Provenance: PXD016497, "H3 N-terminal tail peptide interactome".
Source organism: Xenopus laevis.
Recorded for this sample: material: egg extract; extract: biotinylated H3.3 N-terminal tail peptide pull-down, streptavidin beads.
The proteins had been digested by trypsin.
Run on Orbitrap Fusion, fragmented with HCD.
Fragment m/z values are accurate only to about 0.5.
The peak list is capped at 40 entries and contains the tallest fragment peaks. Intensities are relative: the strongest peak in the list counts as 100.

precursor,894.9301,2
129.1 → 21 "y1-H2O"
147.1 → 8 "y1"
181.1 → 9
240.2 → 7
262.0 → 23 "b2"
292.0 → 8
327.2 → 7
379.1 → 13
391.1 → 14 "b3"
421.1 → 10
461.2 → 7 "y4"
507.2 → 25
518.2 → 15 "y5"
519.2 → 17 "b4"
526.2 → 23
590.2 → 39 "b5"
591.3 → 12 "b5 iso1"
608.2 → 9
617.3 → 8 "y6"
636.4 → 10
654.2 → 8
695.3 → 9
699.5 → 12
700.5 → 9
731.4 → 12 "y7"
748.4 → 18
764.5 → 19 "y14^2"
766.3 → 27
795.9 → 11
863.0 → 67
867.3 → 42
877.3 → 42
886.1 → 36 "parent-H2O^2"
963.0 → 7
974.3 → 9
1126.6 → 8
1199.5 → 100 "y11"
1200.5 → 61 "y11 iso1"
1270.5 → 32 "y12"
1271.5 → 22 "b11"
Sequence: NM(+15.99)EKAPQNENVGSQVK (99%)
Mods: oxidation on M2 | Chemical formula: C72H121N23O28S | Calculated mass: 1787.8472 Da | Explained intensity: 53% | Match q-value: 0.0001